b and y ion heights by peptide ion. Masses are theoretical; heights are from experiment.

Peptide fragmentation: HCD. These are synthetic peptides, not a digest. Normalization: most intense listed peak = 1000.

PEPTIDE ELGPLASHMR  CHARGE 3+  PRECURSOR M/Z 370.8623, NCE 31
(175.119, 210) = y1; (222.113, 130) = y3++; (243.134, 10) = b2; (265.629, 200) = y4++; (301.147, 250) = y5++;
(306.159, 170) = y2; (357.689, 320) = y6++; (406.216, 200) = y7++; (434.727, 140) = y8++; (443.218, 190) = y3;
(530.250, 640) = y4; (601.287, 1000) = y5; (714.372, 510) = y6

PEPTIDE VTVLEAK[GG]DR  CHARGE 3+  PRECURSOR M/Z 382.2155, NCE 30
(175.119, 250) = y1; (201.123, 700) = b2; (290.146, 190) = y2; (300.192, 20) = b3; (302.164, 20) = y4++;
(423.227, 90) = y6++; (532.284, 250) = y3; (603.321, 680) = y4; (732.363, 1000) = y5; (845.448, 760) = y6;
(944.516, 20) = y7

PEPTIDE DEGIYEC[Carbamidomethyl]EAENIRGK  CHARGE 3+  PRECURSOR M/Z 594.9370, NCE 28
(147.113, 20) = y1; (204.134, 20) = y2; (245.077, 300) = b2; (302.098, 330) = b3; (360.235, 40) = y3;
(394.225, 10) = y7++; (415.182, 50) = b4; (473.319, 10) = y4; (538.761, 140) = y9++; (587.362, 40) = y5;
(603.283, 170) = y10++; (684.814, 1000) = y11++; (716.405, 60) = y6; (741.356, 110) = y12++; (769.867, 880) = y13++;
(787.442, 90) = y7; (916.485, 50) = y8; (1076.515, 60) = y9; (1205.558, 20) = y10

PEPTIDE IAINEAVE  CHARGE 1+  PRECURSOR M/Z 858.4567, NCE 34
(148.060, 160) = y1; (185.128, 1000) = b2; (247.129, 260) = y2; (298.213, 330) = b3; (318.166, 80) = y3;
(412.255, 320) = b4; (447.209, 40) = y4; (541.298, 480) = b5; (561.251, 20) = y5; (612.335, 340) = b6;
(711.404, 60) = b7

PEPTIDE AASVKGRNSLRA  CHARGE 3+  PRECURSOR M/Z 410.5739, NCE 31
(143.081, 100) = b2; (230.114, 30) = b3; (387.222, 180) = y7++; (446.272, 10) = y4; (451.270, 470) = y8++;
(492.783, 20) = b10++; (500.804, 250) = y9++; (544.320, 1000) = y10++; (560.315, 30) = y5; (570.833, 40) = b11++;
(579.839, 280) = y11++

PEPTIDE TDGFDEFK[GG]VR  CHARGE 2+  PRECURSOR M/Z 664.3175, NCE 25
(175.119, 160) = y1; (217.082, 250) = b2; (274.103, 290) = b3; (274.187, 190) = y2; (421.172, 110) = b4;
(454.235, 70) = y6++; (516.325, 330) = y3; (527.769, 70) = y7++; (536.199, 150) = b5; (556.280, 510) = y8++;
(613.794, 190) = y9++; (663.394, 480) = y4; (665.241, 50) = b6; (792.436, 350) = y5; (812.310, 60) = b7;
(907.463, 1000) = y6; (1054.532, 200) = y7; (1111.553, 430) = y8; (1153.516, 70) = b9

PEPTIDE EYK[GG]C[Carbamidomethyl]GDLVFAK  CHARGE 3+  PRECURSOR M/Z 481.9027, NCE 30
(147.113, 350) = y1; (183.113, 20) = y3++; (218.150, 450) = y2; (232.647, 30) = y4++; (289.189, 30) = y5++;
(293.113, 30) = b2; (365.218, 1000) = y3; (455.229, 50) = y8++; (464.287, 810) = y4; (535.251, 80) = b3;
(576.298, 130) = y9++; (577.371, 470) = y5; (657.829, 30) = y10++; (692.398, 210) = y6; (749.419, 400) = y7;
(867.330, 30) = b6; (909.450, 130) = y8; (980.414, 20) = b7

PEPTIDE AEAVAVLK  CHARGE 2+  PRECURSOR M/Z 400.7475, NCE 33
(147.113, 490) = y1; (201.087, 1000) = b2; (260.197, 800) = y2; (265.189, 20) = y5++; (272.124, 220) = b3;
(359.265, 320) = y3; (371.193, 180) = b4; (430.302, 610) = y4; (529.371, 280) = y5; (600.408, 930) = y6;
(729.451, 140) = y7

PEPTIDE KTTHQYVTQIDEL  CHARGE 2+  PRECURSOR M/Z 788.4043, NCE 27
(261.145, 80) = y2; (376.171, 110) = y3; (468.257, 90) = b4; (489.255, 150) = y4; (544.280, 650) = b9++;
(596.315, 200) = b5; (600.822, 470) = b10++; (658.336, 1000) = b11++; (722.857, 770) = b12++; (759.378, 240) = b6;
(858.447, 500) = b7; (959.495, 290) = b8; (1087.553, 440) = b9; (1200.637, 240) = b10; (1315.664, 110) = b11

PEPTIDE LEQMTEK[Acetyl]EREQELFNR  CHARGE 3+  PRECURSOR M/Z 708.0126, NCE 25
(243.134, 230) = b2; (371.193, 170) = b3; (436.230, 20) = y3; (502.233, 30) = b4; (546.283, 70) = y8++;
(549.314, 20) = y4; (603.281, 20) = b5; (610.805, 110) = y9++; (678.357, 30) = y5; (695.857, 190) = y10++;
(760.379, 240) = y11++; (810.902, 680) = y12++; (876.423, 750) = y13++; (940.452, 1000) = y14++; (1004.973, 190) = y15++